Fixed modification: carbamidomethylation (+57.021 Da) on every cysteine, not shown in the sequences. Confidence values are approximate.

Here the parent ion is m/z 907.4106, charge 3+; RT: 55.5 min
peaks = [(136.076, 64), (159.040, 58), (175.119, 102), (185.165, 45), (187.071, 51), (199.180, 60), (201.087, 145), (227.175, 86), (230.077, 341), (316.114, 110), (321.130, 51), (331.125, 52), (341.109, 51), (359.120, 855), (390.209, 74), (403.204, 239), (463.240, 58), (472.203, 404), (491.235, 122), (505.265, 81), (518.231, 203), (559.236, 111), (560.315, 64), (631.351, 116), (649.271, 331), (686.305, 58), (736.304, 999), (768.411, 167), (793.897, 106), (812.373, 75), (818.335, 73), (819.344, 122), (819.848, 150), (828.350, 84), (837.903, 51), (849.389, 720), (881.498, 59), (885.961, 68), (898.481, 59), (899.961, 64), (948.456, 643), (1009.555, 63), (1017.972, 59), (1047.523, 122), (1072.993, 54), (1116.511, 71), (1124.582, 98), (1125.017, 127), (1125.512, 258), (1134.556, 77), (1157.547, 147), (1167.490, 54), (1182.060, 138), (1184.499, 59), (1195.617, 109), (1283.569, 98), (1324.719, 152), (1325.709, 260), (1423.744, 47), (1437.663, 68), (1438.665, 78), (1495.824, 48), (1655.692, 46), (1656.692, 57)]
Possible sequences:
- (carb)-DAELSQMQTHVSDTSVVLSMDNNR - 99%
Chemical formula: C108H178N34O44S2
Calculated mass: 2719.2178 Da
Intensity explained: 68%
Peak identities: y1 = 175.119; y3 = 403.204; y4 = 518.231; y5 = 649.271; y6 = 736.304; y7 = 849.389; y8 = 948.456; y9 = 1047.523; y10 = 1134.556; y13 = 1437.663; y20 2+ = 1125.017; b1 = 159.040; b2 = 230.077; b3 = 359.120; b4 = 472.203; b5 = 559.236; b7 = 818.335; b10 = 1184.499; b11 = 1283.569; y19-NH3 2+ = 1072.993; y20-NH3 2+ = 1116.511; b3-H2O = 341.109; b15-H2O = 1655.692; b15-NH3 = 1656.692; b15-H2O 2+ = 828.350; a3 = 331.125; internal AE = 201.087; y20 2+ 13C = 1125.512; y13 13C = 1438.665

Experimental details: The sample was obtained from Homo sapiens. Fragmentation = HCD.